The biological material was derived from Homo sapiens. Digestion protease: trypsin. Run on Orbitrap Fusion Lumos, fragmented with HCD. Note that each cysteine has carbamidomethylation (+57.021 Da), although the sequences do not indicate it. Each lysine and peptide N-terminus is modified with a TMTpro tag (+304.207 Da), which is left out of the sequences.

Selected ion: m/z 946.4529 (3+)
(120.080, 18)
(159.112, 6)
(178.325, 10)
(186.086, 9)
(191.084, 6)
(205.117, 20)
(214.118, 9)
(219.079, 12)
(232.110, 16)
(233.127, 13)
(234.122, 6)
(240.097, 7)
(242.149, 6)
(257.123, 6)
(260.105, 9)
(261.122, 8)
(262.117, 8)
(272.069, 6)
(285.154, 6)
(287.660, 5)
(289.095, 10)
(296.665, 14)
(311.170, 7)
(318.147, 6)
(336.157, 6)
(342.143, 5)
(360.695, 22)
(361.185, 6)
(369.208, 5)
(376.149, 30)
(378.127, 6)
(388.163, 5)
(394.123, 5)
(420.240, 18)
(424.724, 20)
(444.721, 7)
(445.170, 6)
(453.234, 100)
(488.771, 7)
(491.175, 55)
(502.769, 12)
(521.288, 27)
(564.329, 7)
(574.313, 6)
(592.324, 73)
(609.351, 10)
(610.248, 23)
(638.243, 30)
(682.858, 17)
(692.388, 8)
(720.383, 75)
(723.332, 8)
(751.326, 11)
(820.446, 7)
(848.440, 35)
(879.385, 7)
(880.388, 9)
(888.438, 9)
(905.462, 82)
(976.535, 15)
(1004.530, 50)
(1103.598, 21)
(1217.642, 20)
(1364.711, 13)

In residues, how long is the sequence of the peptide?
Peptide length = 22 residues.

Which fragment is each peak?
[(205.12, "y2"), (336.16, "y3"), (420.24, "b1"), (521.29, "b2"), (592.32, "b3"), (720.38, "b4"), (848.44, "b5"), (905.46, "b6"), (1004.53, "b7"), (1103.60, "b8"), (1217.64, "b9"), (1364.71, "b10"), (318.15, "y3-H2O"), (574.31, "b3-H2O"), (888.44, "b6-NH3"), (564.33, "a3"), (692.39, "a4"), (820.45, "a5"), (976.54, "a7"), (186.09, "int. QG"), (191.08, "int. MS-CO"), (214.12, "int. VN"), (219.08, "int. MS"), (232.11, "int. CV-CO"), (233.13, "int. PY-CO"), (234.12, "int. NF-CO"), (242.15, "int. IQ"), (257.12, "int. QQ"), (260.11, "int. CV"), (261.12, "int. PY"), (262.12, "int. NF"), (285.15, "int. QGV"), (289.10, "int. QC"), (361.19, "int. VNF"), (376.15, "int. PYD"), (378.13, "int. DDF"), (388.16, "int. QCV"), (394.12, "int. YDD"), (491.18, "int. PYDD"), (638.24, "int. PYDDF"), (751.33, "int. PYDDFI"), (120.08, "imm(F)")]

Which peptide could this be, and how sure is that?
DTAQQGVVNFPYDDFIQCVMSV
Confidence: 99%

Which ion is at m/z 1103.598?
m/z 1103.598 is assigned as b8, that is, the first 8 residues (DTAQQGVV), charge 1+.

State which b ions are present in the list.
b1, b2, b3, b4, b5, b6, b7, b8, b9 and b10.

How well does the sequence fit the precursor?
Theory gives m/z 946.4530; the error is then -0.1 ppm.